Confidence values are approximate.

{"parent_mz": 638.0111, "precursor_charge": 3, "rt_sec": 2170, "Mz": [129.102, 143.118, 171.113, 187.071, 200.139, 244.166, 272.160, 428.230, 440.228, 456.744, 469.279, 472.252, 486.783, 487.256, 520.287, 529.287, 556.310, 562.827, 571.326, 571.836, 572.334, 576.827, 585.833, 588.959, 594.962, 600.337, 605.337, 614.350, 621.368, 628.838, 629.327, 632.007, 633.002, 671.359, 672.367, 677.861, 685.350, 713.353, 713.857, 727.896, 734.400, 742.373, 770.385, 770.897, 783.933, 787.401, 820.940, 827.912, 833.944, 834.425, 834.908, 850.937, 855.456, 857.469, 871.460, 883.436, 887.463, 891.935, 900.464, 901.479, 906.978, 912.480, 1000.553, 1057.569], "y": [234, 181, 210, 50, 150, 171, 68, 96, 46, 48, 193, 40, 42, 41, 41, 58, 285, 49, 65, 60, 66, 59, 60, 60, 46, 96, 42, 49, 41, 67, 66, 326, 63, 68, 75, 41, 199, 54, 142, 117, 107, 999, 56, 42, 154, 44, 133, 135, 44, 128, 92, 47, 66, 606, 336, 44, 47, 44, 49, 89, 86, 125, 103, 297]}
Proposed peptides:
  VATWLKSDVGLGESPQPK 99%
PTMs: none; Formula: C86H138N22O27; Monoisotopic mass: 1911.0102 Da; Bonds covered: 14 of 17; Measured neutral mass: 1911.011 Da
Matched peaks: y7 at 742.373, y16²⁺ at 871.460, p-H2O³⁺ at 632.007, b10 at 1057.569, y5 at 556.310, y1-H2O at 129.102, b2 at 171.113, y6 at 685.350, y4 at 469.279, a2 at 143.118, y2 at 244.166, b14-NH3²⁺ at 713.857, y15²⁺ at 820.940, y9 at 912.480, y14²⁺ at 727.896, b9 at 1000.553, y8²⁺ at 428.230, b8 at 901.479, y17²⁺ at 906.978, y13²⁺ at 671.359, b3 at 272.160, y8 at 855.456, b5 at 571.326, b11²⁺ at 585.833, b11-H2O²⁺ at 576.827, b10²⁺ at 529.287, int GE at 187.071, y9²⁺ at 456.744, b4-H2O at 440.228, b15²⁺ at 770.897, b12-H2O²⁺ at 605.337, b10-H2O²⁺ at 520.287

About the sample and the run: Sample conditions: run type: standard. Acquired with HCD fragmentation. No biological sample was used; the peptides were synthesised.